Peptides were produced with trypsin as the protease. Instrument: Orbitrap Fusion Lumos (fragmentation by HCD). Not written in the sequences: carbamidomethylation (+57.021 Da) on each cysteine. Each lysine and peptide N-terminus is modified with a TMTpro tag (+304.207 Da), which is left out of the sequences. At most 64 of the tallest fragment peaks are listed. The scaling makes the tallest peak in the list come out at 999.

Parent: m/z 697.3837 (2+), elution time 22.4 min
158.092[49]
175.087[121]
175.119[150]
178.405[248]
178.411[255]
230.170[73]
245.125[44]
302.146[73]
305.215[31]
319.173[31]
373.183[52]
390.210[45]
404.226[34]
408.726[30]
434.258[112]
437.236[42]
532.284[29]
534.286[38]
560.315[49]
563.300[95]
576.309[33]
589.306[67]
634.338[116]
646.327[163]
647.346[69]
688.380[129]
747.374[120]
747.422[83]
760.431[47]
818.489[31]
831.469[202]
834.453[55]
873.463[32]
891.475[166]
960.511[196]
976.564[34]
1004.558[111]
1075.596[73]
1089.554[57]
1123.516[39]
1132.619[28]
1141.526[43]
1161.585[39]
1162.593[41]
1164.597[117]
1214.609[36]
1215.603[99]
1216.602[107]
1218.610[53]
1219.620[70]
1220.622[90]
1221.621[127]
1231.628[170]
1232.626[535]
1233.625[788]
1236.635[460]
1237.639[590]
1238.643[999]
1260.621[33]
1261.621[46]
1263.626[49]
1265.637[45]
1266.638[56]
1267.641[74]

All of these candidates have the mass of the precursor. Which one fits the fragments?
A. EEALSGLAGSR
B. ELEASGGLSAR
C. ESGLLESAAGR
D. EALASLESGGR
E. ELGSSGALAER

Which one? A, EEALSGLAGSR.

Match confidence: 99%
Annotated peaks: 175.12 y1, 319.17 y3, 390.21 y4, 560.32 y6, 647.35 y7, 760.43 y8, 831.47 y9, 960.51 y10, 434.26 b1, 563.30 b2, 634.34 b3, 747.42 b4, 834.45 b5, 891.48 b6, 1004.56 b7, 1075.60 b8, 1132.62 b9, 158.09 y1-NH3, 245.13 y2-NH3, 302.15 y3-NH3, 373.18 y4-NH3, 873.46 b6-H2O, 976.56 a7, 688.38 prec-H2O^2+, 305.22 cleaved tag